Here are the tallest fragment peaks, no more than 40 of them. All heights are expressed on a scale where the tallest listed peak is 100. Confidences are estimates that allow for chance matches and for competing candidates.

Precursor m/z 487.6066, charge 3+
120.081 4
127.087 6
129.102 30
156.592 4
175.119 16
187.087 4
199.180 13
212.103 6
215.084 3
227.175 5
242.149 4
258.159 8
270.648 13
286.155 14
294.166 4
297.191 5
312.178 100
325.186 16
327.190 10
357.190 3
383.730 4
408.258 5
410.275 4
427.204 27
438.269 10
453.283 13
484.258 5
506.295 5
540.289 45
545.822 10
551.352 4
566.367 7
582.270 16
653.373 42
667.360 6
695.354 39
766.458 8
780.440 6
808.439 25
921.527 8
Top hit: C[+39.9949]VKPGGLLLIDHR
Estimated probability: 0.70
Other candidates: another sequence or form, 0.30
Neutral mass: 1459.798 Da
Fragment annotation: 312.18 [y2]; 540.29 [y4]; 653.37 [y5]; 695.35 [b7]; 427.20 [y3]; 808.44 [b8]; 325.19 [PGGL internal]; 582.27 [b6]; 175.12 [y1]; 270.65 [y4^2]; 199.18 [LL-28 internal]; 438.27 [PGGLL internal]; 327.19 [y5^2]; 545.82 [y10^2]; 766.46 [y6]; 921.53 [b9]; 212.10 [PGG internal]; 667.36 [a7]; 780.44 [a8]; 227.18 [LL internal]; 383.73 [y6^2]; 294.17 [y2-18]; 156.59 [y2^2]; 551.35 [PGGLLL internal]; 215.08 [a2]

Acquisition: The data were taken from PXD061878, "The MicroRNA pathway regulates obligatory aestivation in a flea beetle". organism=Psylliodes chrysocephalus. Whole bodies of four females pooled, urea/thiourea extraction, chloroform/methanol precipitation, trypsin digestion in RapiGest, C18 StageTip cleanup; nano-LC reversed phase on Q Exactive HF, data-dependent top-10 HCD, label-free quantification in MaxQuant. Sample conditions: material: whole body, adult females (pool of 4). Enzyme used for proteolysis: trypsin. The method of fragmentation was HCD.